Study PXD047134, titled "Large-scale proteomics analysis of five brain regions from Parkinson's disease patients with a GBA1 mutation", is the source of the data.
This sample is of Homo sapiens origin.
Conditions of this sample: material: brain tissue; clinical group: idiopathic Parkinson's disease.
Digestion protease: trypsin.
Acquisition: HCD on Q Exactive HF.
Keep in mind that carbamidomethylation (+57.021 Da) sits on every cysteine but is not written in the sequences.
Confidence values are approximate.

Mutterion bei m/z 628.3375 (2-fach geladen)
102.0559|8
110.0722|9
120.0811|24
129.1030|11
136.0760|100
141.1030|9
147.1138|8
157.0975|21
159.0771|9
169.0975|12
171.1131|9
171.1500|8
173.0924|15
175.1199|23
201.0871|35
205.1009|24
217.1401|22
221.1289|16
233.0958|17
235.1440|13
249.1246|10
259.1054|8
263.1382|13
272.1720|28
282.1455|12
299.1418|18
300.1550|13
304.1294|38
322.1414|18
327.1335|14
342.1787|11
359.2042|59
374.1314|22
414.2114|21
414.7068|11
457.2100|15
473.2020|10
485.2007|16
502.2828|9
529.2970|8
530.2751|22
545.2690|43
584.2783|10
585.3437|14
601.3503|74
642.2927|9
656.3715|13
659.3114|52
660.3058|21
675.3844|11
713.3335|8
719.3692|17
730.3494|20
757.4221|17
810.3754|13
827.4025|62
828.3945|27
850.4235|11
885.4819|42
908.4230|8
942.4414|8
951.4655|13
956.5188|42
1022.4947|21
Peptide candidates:
1. EAVAGATAALEPR - 99%
PTMs: none; Formula: C53H90N16O19; Error: +2.9 ppm; Intensity explained: 20%; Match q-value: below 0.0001; Observed mass: 1254.660 Da; Order not fixed by the main ion series: E1-A2, G5-A6, A9-E11
Fragment assignments: 175.1199 (y1 +R); 272.1720 (y2 +P); 585.3437 (y5 +ALE); 656.3715 (y6 +A); 757.4221 (y7 +T); 885.4819 (y9 +GA); 956.5188 (y10 +A); 201.0871 (b2 +EA); 300.1550 (b3 +V); 282.1455 (b3-H2O); 102.0559 (a1); 173.0924 (a2)
Another precursor seems to contribute: ASYYVVSGNDPANGEPSR (3+, m/z 628.29): 159.0771 (b2); 322.1414 (b3); 359.2042 (y3); 485.2007 (b4); 545.2690 (y5); 659.3114 (y6); 730.3494 (y7); 827.4025 (y8)